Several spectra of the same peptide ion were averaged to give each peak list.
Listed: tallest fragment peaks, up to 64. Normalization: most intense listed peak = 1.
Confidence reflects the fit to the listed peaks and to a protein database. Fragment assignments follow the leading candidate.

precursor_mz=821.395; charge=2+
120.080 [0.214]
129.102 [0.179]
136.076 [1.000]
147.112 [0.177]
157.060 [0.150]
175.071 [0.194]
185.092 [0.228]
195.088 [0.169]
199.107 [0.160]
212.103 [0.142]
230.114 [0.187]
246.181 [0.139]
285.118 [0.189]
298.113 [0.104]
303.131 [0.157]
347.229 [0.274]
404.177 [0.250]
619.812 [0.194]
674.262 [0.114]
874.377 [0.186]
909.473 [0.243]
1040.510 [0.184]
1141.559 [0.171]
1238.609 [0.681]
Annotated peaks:
1238.609	y11
347.229	y3
404.177	b4
909.473	y8
175.071	b2
619.812	y11++
285.118	b3-H2O
230.114	QT internal
1040.510	y9
129.102	y1-H2O
147.112	y1
1141.559	y10
199.107	TP internal
303.131	b3
157.060	b2-H2O
212.103	QT-H2O internal
246.181	y2
Candidates, best first:
* SSQTPTMC(cam)TTTVTVK - almost certain, 99%
Theoretical neutral mass: 1640.7750 Da
Explained intensity: 65%
Bonds covered: 9 of 14
Protein match: Desmocollin-1 (DSC1, Q08554)
Location: 447-461
Organism: Homo sapiens
Stretches of unproven order: C8-V12

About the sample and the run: Sample source (organism): Homo sapiens. Note that fragmentation was by HCD.